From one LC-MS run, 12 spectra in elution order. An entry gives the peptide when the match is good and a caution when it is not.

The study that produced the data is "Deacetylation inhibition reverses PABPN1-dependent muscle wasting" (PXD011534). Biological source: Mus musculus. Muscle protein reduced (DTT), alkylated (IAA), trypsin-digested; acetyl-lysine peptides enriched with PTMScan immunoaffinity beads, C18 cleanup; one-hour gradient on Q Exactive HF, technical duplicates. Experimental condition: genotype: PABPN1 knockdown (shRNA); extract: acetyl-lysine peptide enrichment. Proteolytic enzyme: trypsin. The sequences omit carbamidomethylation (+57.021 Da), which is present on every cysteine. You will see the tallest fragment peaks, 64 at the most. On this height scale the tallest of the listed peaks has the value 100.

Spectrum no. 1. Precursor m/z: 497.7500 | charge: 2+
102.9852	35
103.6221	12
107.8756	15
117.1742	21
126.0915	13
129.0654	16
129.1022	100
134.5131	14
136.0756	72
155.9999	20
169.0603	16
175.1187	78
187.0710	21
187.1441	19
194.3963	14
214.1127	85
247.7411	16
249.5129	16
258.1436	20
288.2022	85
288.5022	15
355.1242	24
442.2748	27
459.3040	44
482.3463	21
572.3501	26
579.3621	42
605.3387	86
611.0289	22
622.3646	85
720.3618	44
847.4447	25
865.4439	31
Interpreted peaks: y1 +R = 175.1187; y2 +L = 288.2022; y3 +K[Carbamyl] = 459.3040; y4 +Y = 622.3646; y7 +GAD = 865.4439; b2 +EG = 187.0710; y3-17 = 442.2748; y4-17 = 605.3387; y5-17 = 720.3618; y7-18 = 847.4447; b2-18 = 169.0603; b4-18 = 355.1242; internal-GA = 129.0654; Imm-Y = 136.0756
Rank 1: EGADYK[Carbamyl]LR - good, 90%
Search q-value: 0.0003 | Protein match: Titin (Ttn, A2ASS6)

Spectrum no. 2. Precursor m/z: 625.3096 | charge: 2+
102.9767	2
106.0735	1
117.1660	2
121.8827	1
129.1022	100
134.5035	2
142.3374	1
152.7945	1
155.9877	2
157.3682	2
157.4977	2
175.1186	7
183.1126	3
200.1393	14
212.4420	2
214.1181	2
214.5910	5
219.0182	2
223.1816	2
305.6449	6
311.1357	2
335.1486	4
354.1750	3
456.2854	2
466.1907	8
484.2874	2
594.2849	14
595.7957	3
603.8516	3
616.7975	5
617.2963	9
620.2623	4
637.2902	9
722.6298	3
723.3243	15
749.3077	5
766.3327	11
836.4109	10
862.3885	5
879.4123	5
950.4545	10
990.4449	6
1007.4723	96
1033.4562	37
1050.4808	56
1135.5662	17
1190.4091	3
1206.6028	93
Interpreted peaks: y1 +R = 175.1186; y2 +C = 335.1486; y3 +M = 466.1907; y4 +K[Carbamyl] = 637.2902; y5 +E = 766.3327; y6 +L = 879.4123; y8 +GN = 1050.4808; b2 +AK = 200.1393; b5 +GNL = 484.2874; y4-17 = 620.2623; y5-17 = 749.3077; y6-17 = 862.3885; y8-17 = 1033.4562; b2-17 = 183.1126; b4-17 = 354.1750; p-17^2 = 616.7975
Rank 1: AKGNLEK[Carbamyl]MCR - good, 90%
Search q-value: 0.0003

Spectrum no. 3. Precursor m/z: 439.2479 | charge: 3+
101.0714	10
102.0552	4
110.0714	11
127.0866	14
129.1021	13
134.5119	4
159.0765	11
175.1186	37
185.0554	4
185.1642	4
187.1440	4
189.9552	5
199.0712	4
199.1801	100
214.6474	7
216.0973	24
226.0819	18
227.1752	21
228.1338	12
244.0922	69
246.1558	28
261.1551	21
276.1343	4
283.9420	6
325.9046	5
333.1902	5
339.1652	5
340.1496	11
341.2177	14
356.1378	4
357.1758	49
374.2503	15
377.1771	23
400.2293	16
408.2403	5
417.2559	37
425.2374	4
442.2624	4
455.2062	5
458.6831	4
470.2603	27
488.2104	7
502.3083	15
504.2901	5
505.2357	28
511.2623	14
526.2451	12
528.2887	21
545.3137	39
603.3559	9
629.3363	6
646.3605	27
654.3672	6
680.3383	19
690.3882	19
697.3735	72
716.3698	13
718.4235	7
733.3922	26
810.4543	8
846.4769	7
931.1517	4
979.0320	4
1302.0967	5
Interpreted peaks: y1 +R = 175.1186; y2 +A = 246.1558; y3 +K[Carbamyl] = 417.2559; y4 +Q = 545.3137; y5 +T = 646.3605; y6 +S = 733.3922; y7 +L = 846.4769; b2 +LI = 227.1752; b3 +N = 341.2177; b4 +E = 470.2603; y3-17 = 400.2293; y4-17 = 528.2887; y5-17 = 629.3363; y6-17 = 716.3698; a2 = 199.1801; a4 = 442.2624; internal-NE-28 = 216.0973; internal-NE-18 = 226.0819; internal-IN = 228.1338; internal-NE = 244.0922; internal-INE-18 = 339.1652; internal-INE = 357.1758; Imm-Q = 101.0714; Imm-E = 102.0552
Rank 1: LINELSTQK[Carbamyl]AR - good, 90%
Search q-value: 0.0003 | Protein match: Myosin-4 (Myh4, Q5SX39)

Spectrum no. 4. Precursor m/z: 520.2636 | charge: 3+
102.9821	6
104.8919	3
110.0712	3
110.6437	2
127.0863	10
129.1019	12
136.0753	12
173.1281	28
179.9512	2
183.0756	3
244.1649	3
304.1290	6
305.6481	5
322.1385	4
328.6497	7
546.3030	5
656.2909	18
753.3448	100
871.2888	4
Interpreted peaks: y5 = 656.2909; y5^2 = 328.6497; y6 +P = 753.3448; a2 = 173.1281; internal-GYT-18 = 304.1290; internal-GYT = 322.1385; Imm-H = 110.0712; Imm-Y = 136.0753
Rank 1: SIK[Acetyl]GYTLPPHCSR isolated at M+1 - tentative, 50%

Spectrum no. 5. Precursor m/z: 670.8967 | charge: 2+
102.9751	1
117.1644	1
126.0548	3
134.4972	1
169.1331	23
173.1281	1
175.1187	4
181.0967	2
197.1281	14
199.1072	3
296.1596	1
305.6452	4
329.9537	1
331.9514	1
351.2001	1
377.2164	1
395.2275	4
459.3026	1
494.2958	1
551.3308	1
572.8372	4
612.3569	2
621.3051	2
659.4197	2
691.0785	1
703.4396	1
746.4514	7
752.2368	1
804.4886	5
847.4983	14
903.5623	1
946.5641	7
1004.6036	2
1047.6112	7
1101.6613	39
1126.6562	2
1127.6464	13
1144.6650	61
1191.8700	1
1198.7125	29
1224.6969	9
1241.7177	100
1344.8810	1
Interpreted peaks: y1 +R = 175.1187; y3 +LK[Carbamyl] = 459.3026; y5 +TV = 659.4197; y6 +S = 746.4514; y7 +T = 847.4983; y8 +V = 946.5641; y9 +T = 1047.6112; y10 +P = 1144.6650; y10^2 = 572.8372; y11 +P = 1241.7177; b2 +VP = 197.1281; b4 +PT = 395.2275; b5 +V = 494.2958; y10-18 = 1126.6562; y10-17 = 1127.6464; y11-17 = 1224.6969; y11-18^2 = 612.3569; b4-18 = 377.2164; a2 = 169.1331; internal-PT-18 = 181.0967; internal-PT = 199.1072; internal-PPT = 296.1596
Rank 1: VPPTVTSTVLK[Carbamyl]R - good, 90%
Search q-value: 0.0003 | Protein match: Collagen alpha-1(XII) chain (Col12a1, Q60847)

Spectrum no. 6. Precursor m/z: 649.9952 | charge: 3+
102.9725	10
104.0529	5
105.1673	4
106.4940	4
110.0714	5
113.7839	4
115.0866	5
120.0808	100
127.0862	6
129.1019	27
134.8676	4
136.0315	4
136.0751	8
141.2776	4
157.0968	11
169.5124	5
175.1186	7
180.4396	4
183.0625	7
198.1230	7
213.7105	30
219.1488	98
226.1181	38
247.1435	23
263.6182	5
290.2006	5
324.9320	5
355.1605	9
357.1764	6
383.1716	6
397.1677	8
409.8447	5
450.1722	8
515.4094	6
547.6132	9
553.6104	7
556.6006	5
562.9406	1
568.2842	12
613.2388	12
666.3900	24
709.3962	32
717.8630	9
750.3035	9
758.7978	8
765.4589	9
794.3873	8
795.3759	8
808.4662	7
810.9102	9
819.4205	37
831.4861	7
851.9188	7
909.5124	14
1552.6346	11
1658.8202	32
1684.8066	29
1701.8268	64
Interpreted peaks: y1 +R = 175.1186; y5 = 709.3962; y6 +V = 808.4662; y7 +T = 909.5124; y14 = 1701.8268; b2 +FV = 247.1435; y13-17^2 = 794.3873; y14-17 = 1684.8066; a2 = 219.1488; internal-PQ-28 = 198.1230; internal-PQ = 226.1181; internal-PQE = 355.1605; Imm-M = 104.0529; Imm-H = 110.0714; Imm-F = 120.0808; Imm-Y = 136.0751
Rank 1: FVPQEM[Oxidation]GPHTVTVK[Carbamyl]YR - speculative, 25%

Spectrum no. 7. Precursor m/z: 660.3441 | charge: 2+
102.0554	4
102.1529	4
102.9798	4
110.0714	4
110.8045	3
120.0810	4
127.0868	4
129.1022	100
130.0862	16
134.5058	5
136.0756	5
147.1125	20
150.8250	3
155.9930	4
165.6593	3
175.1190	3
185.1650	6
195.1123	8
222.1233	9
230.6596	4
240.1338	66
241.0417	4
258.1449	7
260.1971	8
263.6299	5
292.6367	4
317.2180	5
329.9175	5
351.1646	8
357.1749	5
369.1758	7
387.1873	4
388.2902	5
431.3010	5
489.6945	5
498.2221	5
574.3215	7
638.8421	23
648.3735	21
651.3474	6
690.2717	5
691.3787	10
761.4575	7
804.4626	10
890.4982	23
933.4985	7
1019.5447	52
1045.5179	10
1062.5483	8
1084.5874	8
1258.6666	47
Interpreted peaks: y1 +K = 147.1125; y2 +L = 260.1971; y3 +K[Carbamyl] = 431.3010; y5 +ME = 691.3787; y6 +L = 804.4626; y7 +E = 933.4985; y8 +E = 1062.5483; b2 +EK = 258.1449; b3 +E = 387.1873; y1-18 = 129.1022; y1-17 = 130.0862; y8-17 = 1045.5179; b2-18 = 240.1338; b3-18 = 369.1758; b4-18 = 498.2221; a1 = 102.0554; p-18^2 = 651.3474
Rank 1: EKEELMEK[Carbamyl]LK - fair, 80%

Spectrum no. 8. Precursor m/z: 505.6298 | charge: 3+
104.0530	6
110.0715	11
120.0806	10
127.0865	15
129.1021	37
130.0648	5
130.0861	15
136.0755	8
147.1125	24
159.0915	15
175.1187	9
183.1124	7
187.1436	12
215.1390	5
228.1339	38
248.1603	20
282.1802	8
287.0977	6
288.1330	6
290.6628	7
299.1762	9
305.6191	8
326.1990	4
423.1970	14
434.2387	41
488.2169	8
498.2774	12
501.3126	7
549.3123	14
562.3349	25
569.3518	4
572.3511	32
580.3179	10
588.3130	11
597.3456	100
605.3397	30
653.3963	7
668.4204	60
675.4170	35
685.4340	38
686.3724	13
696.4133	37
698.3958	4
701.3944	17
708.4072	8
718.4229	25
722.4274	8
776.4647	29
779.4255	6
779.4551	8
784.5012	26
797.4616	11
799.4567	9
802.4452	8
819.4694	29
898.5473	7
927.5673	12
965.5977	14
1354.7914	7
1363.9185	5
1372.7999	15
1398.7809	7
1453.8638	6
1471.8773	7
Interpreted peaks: y1 +K = 147.1125; y2 +T = 248.1603; y3 +W = 434.2387; y4 +K[Carbamyl] = 605.3397; y5 +L = 718.4229; y6 +T = 819.4694; y11^2 = 708.4072; b5 = 597.3456; b5^2 = 299.1762; b6 +V = 696.4133; b7 +T = 797.4616; y1-18 = 129.1021; y1-17 = 130.0861; y4-17 = 588.3130; y5-17 = 701.3944; y6-17 = 802.4452; y11-17 = 1398.7809; b5-17 = 580.3179; b5-17^2 = 290.6628; b7-18 = 779.4551; a5 = 569.3518; a6 = 668.4204; internal-TL-28 = 187.1436; internal-TL = 215.1390; internal-LN = 228.1339; internal-WT = 288.1330; internal-NRLN = 498.2774; Imm-W = 159.0915
Rank 1: VNRLNVTLK[Carbamyl]WTK - good, 90%
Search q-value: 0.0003 | Protein match: Titin (Ttn, A2ASS6)

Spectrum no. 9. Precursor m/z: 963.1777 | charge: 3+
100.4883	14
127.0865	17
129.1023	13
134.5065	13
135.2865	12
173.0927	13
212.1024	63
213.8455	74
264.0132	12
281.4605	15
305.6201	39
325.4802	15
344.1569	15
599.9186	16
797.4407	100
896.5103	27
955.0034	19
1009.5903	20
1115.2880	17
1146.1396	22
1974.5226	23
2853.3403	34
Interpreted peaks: y6 = 797.4407; y7 +V = 896.5103; y8 +I = 1009.5903; b2 +AT = 173.0927; b4 +GN = 344.1569; b3-18 = 212.1024
Rank 1: ATGNPNPDIVWLK[Acetyl]NSDIIVPHKYPR isolated at M+1 - tentative, 55%

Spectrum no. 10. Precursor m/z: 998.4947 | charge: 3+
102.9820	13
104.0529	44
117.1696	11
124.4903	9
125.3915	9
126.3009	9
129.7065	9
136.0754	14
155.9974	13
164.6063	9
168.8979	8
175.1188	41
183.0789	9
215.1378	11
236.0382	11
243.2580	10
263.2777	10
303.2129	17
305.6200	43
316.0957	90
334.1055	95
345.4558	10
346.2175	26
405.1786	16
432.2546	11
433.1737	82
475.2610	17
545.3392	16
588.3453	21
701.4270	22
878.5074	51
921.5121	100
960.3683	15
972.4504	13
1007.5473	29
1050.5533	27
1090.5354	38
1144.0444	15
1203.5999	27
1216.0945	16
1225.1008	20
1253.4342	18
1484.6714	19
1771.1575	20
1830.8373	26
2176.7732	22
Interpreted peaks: y1 +R = 175.1188; y2 +K[Carbamyl] = 346.2175; y3 +E = 475.2610; y4 +L = 588.3453; y5 +I = 701.4270; y7 +GY = 921.5121; y8 +E = 1050.5533; b3 +DSM = 334.1055; b4 +V = 433.1737; b9 = 1090.5354; b17 = 1830.8373; b18^2 +I = 972.4504; y21-17^2 = 1216.0945; b3-18 = 316.0957; a4 = 405.1786; internal-LT = 215.1378; Imm-M = 104.0529; Imm-Y = 136.0754
Rank 1: DSMVLTWTRPVDDGGAEIEGYILEK[Carbamyl]R - tentative, 40%

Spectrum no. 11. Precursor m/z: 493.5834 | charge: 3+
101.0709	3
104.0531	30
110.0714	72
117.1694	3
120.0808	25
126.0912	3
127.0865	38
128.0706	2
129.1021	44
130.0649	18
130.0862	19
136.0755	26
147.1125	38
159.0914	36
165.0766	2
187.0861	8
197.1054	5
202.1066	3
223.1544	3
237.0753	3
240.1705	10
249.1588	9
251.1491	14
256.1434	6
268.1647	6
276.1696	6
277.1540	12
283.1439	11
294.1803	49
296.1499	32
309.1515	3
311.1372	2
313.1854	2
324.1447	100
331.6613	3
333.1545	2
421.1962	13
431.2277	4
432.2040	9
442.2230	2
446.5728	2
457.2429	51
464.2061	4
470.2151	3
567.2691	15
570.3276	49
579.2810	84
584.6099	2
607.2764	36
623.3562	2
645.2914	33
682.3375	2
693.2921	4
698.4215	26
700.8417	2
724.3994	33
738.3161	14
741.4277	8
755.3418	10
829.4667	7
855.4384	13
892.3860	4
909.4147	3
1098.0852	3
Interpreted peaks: y1 +K = 147.1125; y2 +F = 294.1803; y3 +Y = 457.2429; y4 +L = 570.3276; b2 +HW = 324.1447; b3 +P = 421.1962; b4 +W = 607.2764; b5 +M = 738.3161; y1-18 = 129.1021; y1-17 = 130.0862; y2-18 = 276.1696; y2-17 = 277.1540; a2 = 296.1499; a4 = 579.2810; internal-YF-28 = 283.1439; internal-YF = 311.1372; internal-WPW = 470.2151; Imm-M = 104.0531; Imm-H = 110.0714; Imm-F = 120.0808; Imm-K(ac)-17 = 126.0912; Imm-Y = 136.0755; Imm-W = 159.0914
Rank 1: HWPWMK[Acetyl]LYFK isolated at M+1 - firm, 99%
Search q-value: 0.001

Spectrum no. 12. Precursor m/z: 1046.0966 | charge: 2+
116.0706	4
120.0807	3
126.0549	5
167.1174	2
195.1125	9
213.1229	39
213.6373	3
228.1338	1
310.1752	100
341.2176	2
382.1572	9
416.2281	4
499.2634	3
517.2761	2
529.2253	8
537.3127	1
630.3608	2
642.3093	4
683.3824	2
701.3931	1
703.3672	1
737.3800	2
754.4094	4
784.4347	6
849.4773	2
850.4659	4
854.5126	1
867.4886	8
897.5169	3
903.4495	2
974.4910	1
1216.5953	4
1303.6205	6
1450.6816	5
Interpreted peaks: y1 +P = 116.0706; y2 +P = 213.1229; y3 +P = 310.1752; b2 +QV = 228.1338; b3 +L = 341.2176; b7 = 754.4094; b8 +I = 867.4886; y2-18 = 195.1125; b7-17 = 737.3800; b8-18 = 849.4773; b8-17 = 850.4659; Imm-F = 120.0807
Rank 1: QVLLGDQIPK[Acetyl]FTIATLPPP isolated at M+1 - good, 90%
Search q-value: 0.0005 | Protein match: Proteasome subunit beta type-6 (Psmb6, Q60692)